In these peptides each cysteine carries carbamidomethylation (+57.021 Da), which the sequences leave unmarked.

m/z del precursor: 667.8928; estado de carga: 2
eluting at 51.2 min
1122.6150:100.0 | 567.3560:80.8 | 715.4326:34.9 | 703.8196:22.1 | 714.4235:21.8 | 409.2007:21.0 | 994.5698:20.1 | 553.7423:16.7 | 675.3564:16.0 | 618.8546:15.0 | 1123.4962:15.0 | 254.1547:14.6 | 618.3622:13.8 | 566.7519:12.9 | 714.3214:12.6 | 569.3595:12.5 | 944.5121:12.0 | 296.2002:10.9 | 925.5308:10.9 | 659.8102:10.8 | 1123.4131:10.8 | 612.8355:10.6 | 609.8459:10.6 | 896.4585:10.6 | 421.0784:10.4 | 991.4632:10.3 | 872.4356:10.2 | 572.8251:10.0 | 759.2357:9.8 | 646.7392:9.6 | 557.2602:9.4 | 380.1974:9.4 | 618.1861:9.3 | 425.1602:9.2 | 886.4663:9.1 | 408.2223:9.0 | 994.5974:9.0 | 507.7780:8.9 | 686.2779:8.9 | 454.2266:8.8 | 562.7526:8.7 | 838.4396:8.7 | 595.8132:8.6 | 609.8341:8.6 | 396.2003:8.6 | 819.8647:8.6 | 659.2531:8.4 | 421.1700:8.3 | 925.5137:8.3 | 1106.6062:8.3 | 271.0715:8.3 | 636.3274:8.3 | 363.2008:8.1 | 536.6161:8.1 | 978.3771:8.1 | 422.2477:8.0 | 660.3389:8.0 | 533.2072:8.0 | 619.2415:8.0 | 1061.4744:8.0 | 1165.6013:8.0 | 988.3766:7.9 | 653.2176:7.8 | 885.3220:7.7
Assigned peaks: no ion series assigned
Peptide call: no reliable match
Measured neutral mass: 1333.771 Da

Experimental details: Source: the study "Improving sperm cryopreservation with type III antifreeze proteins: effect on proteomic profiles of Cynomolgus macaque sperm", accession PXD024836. Conditions of this sample: organism: Macaca fascicularis; material: sperm. The protease here was trypsin. Instrument: timsTOF Pro.